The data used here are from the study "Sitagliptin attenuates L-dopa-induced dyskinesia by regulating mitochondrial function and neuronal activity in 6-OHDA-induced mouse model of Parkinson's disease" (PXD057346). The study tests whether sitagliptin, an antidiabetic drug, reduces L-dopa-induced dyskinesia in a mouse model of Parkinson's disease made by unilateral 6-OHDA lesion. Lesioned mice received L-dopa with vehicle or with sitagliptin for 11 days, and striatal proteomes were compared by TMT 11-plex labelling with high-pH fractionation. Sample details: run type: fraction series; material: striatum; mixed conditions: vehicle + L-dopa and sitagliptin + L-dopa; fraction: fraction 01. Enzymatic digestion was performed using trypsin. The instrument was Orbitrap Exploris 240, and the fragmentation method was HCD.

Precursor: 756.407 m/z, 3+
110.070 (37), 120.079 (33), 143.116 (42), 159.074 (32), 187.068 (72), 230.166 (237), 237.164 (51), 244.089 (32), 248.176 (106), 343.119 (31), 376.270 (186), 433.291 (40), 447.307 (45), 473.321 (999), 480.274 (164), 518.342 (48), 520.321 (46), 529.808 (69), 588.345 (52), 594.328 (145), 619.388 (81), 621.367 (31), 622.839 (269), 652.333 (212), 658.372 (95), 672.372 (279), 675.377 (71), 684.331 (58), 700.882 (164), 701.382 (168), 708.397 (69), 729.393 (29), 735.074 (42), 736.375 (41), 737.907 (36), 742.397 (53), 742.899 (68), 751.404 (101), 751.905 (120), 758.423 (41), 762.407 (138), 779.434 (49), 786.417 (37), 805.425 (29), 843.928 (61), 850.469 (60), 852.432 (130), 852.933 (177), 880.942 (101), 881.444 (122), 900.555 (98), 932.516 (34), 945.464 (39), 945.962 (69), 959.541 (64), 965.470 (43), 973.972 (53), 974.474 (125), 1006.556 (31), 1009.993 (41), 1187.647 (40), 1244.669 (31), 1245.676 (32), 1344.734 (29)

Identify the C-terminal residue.
Lysine, K.

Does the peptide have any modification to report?
The answer is yes: a TMT 6/10/11-plex tag on K2 and a TMT 6/10/11-plex tag on K18.

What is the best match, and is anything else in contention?
1. NK(+229.16)GEFTNLQGVAASTSGK(+229.16) | 99%

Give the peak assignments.
| m/z | ion |
|---|---|
| 120.079 | F immonium |
| 230.166 | whole tag |
| 376.270 | y1 |
| 433.291 | y2 |
| 520.321 | y3 |
| 621.367 | y4 |
| 672.372 | y12-H2O^2+ |
| 708.397 | y5 |
| 736.375 | b12-NH3^2+ |
| 762.407 | y6-NH3 |
| 779.434 | y6 |
| 805.425 | b5 |
| 850.469 | y7 |
| 932.516 | y8-NH3 |
| 1006.556 | y9 |

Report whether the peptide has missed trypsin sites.
Count: 1. Location: after K2.

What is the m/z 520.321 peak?
m/z 520.321 corresponds to y3, i.e. the last 3 residues (SGK), charge 1+.